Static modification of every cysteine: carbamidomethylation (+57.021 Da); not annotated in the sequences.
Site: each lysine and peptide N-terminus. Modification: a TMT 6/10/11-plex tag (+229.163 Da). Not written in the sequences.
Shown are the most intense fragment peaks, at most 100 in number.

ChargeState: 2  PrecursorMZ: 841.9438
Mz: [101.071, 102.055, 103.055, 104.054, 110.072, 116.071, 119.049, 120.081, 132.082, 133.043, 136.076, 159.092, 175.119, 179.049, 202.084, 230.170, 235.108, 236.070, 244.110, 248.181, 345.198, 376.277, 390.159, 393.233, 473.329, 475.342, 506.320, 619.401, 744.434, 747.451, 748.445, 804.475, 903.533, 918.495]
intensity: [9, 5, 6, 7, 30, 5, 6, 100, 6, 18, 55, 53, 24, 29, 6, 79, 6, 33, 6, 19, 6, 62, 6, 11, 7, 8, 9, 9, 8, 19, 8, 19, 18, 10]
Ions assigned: 179.049 (y1), 236.070 (y2), 393.233 (b1), 506.320 (b2), 619.401 (b3), 747.451 (b4), 804.475 (b5), 903.533 (b6), 101.071 (immonium Q), 133.043 (immonium C(cam)), 136.076 (immonium Y), 159.092 (immonium W), 230.170 (cleaved tag)
Call: YILQGVTSWGLGC
P(correct): 99%
Formula: C74[13C]4H120N17[15N]O21S
Calculated mass: 1681.8701 Da
Matched intensity: 52%
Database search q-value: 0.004
Precursor neutral mass: 1681.873 Da
Termini: one end was not made by the enzyme
Order not shown by the fragments: T7-L11

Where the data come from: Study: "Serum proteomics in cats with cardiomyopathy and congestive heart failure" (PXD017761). The origin of the sample is Felis catus. Conditions of this sample: material: serum. enzyme=trypsin. Which instrument? Q Exactive.